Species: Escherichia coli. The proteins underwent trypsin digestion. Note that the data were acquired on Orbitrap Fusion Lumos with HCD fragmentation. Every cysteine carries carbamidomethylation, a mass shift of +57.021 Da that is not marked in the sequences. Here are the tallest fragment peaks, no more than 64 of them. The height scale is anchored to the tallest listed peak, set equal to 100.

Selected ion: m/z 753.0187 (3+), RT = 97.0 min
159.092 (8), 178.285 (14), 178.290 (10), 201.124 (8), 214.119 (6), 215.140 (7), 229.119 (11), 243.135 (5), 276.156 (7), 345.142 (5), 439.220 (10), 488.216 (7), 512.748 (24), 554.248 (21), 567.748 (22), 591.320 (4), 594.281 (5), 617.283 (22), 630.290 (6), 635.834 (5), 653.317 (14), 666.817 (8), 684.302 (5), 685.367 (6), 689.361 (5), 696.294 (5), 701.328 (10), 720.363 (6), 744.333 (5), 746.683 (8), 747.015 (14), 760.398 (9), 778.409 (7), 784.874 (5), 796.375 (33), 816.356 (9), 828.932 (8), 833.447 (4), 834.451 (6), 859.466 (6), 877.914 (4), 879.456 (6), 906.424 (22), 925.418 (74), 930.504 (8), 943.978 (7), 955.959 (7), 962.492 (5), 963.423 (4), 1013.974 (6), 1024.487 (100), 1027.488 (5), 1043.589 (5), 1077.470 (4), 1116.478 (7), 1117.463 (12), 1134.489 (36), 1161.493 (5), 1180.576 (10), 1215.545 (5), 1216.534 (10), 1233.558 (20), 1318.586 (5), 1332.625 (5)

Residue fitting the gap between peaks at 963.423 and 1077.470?
Spacing 114.047 -> asparagine (N), residue mass 114.043.

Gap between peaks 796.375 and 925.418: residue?
Gap of 129.043 observed, consistent with residue mass 129.043 for glutamate (E).

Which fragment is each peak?
276.156 y2, 439.220 y3, 554.248 y4, 653.317 y5, 796.375 y6, 925.418 y7, 1024.487 y8, 512.748 y8^2, 1180.576 y10, 214.119 b2, 630.290 b6, 701.328 b7, 816.356 b8, 963.423 b9, 1077.470 b10, 1134.489 b11, 1233.558 b12, 1332.625 b13, 684.302 b7-NH3, 1116.478 b11-H2O, 1117.463 b11-NH3, 1215.545 b12-H2O, 1216.534 b12-NH3, 747.015 parent-H2O^3, 201.124 VE-CO internal, 215.140 E(me)V-CO internal, 229.119 VE internal, 243.135 E(me)V internal

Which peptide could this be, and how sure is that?
VNDGPFADFNGVVEE(me)VDYEK
Est. probability: 0.90

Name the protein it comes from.
Transcription termination/antitermination protein NusG (nusG, P0AFG1), residues 136 to 155.

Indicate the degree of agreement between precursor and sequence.
Calculation gives m/z 753.0147, hence an error of +5.3 ppm.

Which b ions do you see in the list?
b2, b6, b7, b8, b9, b10, b11, b12 and b13.

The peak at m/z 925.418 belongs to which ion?
Assignment for m/z 925.418: y7, i.e. the last 7 residues (EEVDYEK), charge 1+.